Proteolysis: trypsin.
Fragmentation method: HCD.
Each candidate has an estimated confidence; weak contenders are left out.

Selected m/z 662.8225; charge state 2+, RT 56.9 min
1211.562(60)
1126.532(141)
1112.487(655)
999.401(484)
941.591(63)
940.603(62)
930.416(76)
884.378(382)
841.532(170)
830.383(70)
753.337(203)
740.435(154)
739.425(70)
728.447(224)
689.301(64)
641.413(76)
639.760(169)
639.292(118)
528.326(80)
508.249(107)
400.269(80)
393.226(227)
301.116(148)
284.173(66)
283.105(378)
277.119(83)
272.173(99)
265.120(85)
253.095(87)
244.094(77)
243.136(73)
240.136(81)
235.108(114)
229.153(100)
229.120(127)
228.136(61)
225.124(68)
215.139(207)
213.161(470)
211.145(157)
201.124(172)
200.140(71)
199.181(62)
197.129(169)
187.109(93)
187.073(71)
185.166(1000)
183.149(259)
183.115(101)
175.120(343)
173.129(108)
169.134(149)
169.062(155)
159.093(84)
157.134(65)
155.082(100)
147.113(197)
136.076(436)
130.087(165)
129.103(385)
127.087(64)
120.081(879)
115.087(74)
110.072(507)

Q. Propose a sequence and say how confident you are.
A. LVLDMNMDAFR
Probability: 99%

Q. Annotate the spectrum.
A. 185.166 (a2), 120.081 (imm F), 1112.487 (y9), 999.401 (y8), 213.161 (b2), 884.378 (y7), 175.120 (y1), 393.226 (y3), 753.337 (y6), 201.124 (internal-LD-CO), 229.120 (internal-LD), 639.292 (y5), 508.249 (y4), 187.073 (internal-DA), 1211.562 (y10)

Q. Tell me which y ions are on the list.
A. y1, y3, y4, y5, y6, y7, y8, y9 and y10.